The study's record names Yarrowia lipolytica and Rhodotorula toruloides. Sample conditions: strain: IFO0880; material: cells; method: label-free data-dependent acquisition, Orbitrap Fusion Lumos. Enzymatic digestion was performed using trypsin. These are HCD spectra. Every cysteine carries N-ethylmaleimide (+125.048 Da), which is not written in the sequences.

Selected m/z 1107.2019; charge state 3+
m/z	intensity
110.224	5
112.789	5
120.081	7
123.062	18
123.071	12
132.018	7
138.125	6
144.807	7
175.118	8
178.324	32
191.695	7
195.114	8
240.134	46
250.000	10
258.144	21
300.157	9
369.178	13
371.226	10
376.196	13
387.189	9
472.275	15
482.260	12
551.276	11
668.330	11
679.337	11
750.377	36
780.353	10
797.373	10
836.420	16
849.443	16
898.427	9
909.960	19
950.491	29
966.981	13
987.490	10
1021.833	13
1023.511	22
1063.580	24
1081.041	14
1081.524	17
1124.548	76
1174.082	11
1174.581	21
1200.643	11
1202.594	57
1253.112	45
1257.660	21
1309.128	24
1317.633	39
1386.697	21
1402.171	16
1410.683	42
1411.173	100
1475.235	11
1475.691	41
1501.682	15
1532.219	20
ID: GSLLEGEETGVSDLNFGIDEGHLTVAQSTTSR
Certainty: 0.50
Alternatives: GSLLEGEETGVSDINFGIDEGHLTVAQSTTSR (0.50)
Mass alone cannot separate the I and L versions.
Precursor neutral mass: 3318.584 Da
Assignments (first sequence): 1411.173 y27^2+i, 1124.548 y21^2, 1202.594 y23^2, 240.134 b3-18, 1253.112 y24^2, 1410.683 y27^2, 1317.633 y25^2, 750.377 y7, 950.491 y9, 1063.580 y10, 1309.128 y25-17^2, 1023.511 y19^2, 258.144 b3, 1257.660 y12, 1386.697 y13, 1174.581 y22^2+i, 909.960 y17^2, 1402.171 y27-17^2, 836.420 y16^2, 849.443 y8, 1501.682 b15, 1081.041 y20^2, 966.981 y18^2, 482.260 b5-18, 1200.643 y11, 679.337 y6, 1174.082 y22^2, 668.330 b7-18, 551.276 y5, 797.373 b8-18, 371.226 b4, 387.189 int. ETGV, 898.427 b9-18, 300.157 int. LEG, 175.118 y1, 120.081 immonium F